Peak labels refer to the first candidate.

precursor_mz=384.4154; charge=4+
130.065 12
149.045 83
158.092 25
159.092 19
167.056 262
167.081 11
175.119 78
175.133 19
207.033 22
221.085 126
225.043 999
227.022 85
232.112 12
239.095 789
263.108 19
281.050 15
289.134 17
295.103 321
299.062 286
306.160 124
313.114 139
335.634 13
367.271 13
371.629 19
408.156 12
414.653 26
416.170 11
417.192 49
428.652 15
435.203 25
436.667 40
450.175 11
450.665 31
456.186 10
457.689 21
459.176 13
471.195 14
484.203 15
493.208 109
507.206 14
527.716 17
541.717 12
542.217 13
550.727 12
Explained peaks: 175.119 y(1), 306.160 y(2), 435.203 y(3), 158.092 y(1)-NH3, 289.134 y(2)-NH3, 417.192 y(3)-H2O, 159.092 imm W
Call: APSWFDTGLSEMR plus a calcium ion in place of two protons (+37.947 Da), site not determined (prob. 40%)
Measured neutral mass: 1533.632 Da

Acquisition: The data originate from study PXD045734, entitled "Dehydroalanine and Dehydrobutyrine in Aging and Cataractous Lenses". The material is from Homo sapiens. Digestion of the proteins employed trypsin. Mass spectrometer: Q Exactive. Fragmentation method: HCD.